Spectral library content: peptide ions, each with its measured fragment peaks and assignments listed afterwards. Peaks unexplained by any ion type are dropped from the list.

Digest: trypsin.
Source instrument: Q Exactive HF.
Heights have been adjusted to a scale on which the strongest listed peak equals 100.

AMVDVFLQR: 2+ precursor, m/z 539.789
104.053 10 imm(M)
120.081 13 imm(F)
175.089 100 a2
175.117 33 y1
187.108 7 internal-VD-CO
203.084 65 b2
215.102 14 internal-VD
286.148 12 y2-NH3
303.178 9 y2
314.172 6 internal-VDV
346.143 5 internal-MVD
362.170 6 internal-DVF
399.234 7 y3-NH3
416.260 19 y3
563.328 55 y4
662.396 65 y5
760.396 5 y6-NH3
777.422 100 y6
876.491 83 y7
Estimated probability: 99%

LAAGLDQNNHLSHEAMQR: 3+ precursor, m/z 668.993
110.071 24 imm(H)
157.133 85 a2
175.118 35 y1
185.128 100 b2
200.102 15 internal-AAG
242.148 12 internal-AGL
285.193 13 a4
313.186 15 b4
505.254 34 y4
611.790 12 y10 2+
634.296 21 y5
660.296 34 y11-NH3 2+
723.835 18 y12-H2O 2+
724.332 46 y12-NH3 2+
732.837 25 y12 2+
771.358 27 y6
781.839 15 y13-NH3 2+
790.349 70 y13 2+
858.384 64 y7
875.404 50 y15 2+
902.410 28 y16-NH3 2+
910.925 66 y16 2+
946.444 27 y17 2+
971.470 34 y8
1108.536 19 y9
Estimated probability: 99%

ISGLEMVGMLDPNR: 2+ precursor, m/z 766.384
175.119 32 y1
201.123 22 b2
240.133 24 b3-H2O
258.144 33 b3
327.129 19 internal-DPN
386.213 100 y3
802.382 67 y7
901.453 22 y8
1032.487 28 y9
1161.530 22 y10
Estimated probability: 99%